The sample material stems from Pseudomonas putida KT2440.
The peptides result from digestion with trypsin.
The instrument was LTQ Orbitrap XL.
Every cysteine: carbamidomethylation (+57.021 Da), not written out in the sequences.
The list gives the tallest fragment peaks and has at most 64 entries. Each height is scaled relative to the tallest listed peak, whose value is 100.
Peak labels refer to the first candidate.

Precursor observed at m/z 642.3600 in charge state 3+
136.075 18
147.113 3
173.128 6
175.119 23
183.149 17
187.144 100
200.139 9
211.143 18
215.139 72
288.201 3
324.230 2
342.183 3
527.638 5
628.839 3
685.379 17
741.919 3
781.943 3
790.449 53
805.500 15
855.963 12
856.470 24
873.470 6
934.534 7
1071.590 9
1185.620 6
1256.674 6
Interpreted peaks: {"a2": 187.144, "b2": 215.139, "y14^2+": 790.449, "y15^2+ 13C": 856.470, "y1": 175.119, "PL internal": 211.143, "imm(Y)": 136.075, "y12^2+": 685.379, "PL-CO internal": 183.149, "y7": 805.500, "y15^2+": 855.963, "y9": 1071.590, "y8": 934.534, "y10": 1185.620, "y11": 1256.674, "y13^2+": 741.919, "y14-NH3^2+": 781.943, "y11^2+": 628.839, "LMP internal": 342.183, "PLL internal": 324.230}
Likeliest peptide: TLMPLLANHEGAILLYR
Estimated probability: 99%
Modified residues: none | Calculated monoisotopic mass: 1924.0604 Da | Matched intensity: 93% | Bond coverage: 10 of 16 | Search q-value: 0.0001 | Source protein: Adenine DNA glycosylase (mutY, Q88R48) | Location: 233-249 | Protein's organism: Pseudomonas putida | Measured neutral mass: 1924.058 Da